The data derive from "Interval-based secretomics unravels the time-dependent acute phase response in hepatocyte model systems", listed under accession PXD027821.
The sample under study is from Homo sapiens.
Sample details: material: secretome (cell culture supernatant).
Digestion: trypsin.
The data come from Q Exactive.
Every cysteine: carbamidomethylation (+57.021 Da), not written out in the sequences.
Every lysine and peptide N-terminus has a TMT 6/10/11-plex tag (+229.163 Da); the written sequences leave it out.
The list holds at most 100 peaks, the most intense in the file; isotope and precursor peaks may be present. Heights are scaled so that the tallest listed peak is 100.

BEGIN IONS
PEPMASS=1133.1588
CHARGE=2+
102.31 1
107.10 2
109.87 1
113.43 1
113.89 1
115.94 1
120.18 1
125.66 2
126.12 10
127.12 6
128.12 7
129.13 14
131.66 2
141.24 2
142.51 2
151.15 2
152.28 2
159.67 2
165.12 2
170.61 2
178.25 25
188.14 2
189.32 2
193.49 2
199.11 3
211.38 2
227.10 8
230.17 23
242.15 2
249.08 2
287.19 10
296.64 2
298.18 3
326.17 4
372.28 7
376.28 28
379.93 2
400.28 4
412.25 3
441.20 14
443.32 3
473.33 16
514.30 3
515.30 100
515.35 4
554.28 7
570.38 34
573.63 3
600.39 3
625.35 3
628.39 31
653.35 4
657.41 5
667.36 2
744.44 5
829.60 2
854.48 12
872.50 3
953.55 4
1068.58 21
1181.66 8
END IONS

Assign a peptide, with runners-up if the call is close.
1. GLDIPEVDLVIQSSPPK: secure

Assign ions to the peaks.
  126.12 reporter ion
  127.12 reporter ion
  128.12 reporter ion
  129.13 reporter ion
  199.11 internal PE-CO
  227.10 internal PE
  230.17 intact tag
  242.15 internal IQ
  287.19 b1
  326.17 internal DIP
  372.28 a2
  376.28 y1
  400.28 b2
  441.20 internal PEVD
  473.33 y2
  515.30 b3
  554.28 internal PEVDL
  570.38 y3
  600.39 a4
  628.39 b4
  653.35 internal PEVDLV
  657.41 y4
  744.44 y5
  854.48 b6
  872.50 y6
  953.55 b7
  1068.58 b8
  1181.66 b9

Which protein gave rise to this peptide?
Nucleolar RNA helicase 2 (DDX21, Q9NR30), residues 500 to 516.